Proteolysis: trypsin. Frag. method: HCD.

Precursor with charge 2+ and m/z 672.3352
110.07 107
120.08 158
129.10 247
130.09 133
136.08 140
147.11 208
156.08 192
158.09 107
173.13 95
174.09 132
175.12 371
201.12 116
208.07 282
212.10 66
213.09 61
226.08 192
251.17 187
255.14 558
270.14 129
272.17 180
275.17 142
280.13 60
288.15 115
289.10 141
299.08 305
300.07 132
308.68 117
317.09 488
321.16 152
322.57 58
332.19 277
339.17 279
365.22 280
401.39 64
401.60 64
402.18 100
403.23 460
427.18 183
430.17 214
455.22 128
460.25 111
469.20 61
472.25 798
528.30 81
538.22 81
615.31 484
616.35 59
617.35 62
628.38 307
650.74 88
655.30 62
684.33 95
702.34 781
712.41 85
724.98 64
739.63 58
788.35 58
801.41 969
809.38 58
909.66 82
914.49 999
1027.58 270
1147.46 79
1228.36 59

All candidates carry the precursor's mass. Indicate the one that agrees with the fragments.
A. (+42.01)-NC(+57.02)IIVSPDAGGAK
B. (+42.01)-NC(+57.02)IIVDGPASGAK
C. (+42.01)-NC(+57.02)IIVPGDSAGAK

A.

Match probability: 99%
Peaks accounted for:
129.10,y1-18
130.09,y1-17
147.11,y1
201.12,y2-17
213.09,int. PD
275.17,y3
289.10,a2
299.08,b2-18
300.07,b2-17
317.09,b2
332.19,y4
402.18,a3
403.23,y5
430.17,b3
469.20,int. PDAGGA
615.31,y7
684.33,y8-18
702.34,y8
801.41,y9
914.49,y10
1027.58,y11